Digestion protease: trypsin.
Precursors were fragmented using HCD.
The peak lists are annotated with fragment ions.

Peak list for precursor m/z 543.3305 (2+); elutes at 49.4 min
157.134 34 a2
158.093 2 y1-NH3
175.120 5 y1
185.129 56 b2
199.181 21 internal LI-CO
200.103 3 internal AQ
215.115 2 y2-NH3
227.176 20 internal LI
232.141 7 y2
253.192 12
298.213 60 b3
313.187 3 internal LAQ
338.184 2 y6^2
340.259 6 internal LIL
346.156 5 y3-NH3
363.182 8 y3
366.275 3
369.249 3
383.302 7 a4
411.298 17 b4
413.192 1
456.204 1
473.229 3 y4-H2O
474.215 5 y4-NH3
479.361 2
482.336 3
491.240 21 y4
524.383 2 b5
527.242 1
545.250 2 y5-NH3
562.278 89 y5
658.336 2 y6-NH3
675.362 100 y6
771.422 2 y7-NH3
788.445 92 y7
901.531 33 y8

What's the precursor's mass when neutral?
Applying (m/z − 1.00728) × 2 yields 1084.646 Da.

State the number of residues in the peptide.
It has 10 residues.

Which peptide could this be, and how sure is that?
ALILLAQMGR (0.99)

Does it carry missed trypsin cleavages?
None present.

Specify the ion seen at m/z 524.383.
m/z 524.383 = b5; the first 5 residues (ALILL), charge 1+.

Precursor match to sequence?
theoretical_mz=543.3286; error=+3.5 ppm.

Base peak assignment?
mz=675.362; ion=y6; description=the last 6 residues (LAQMGR), charge 1+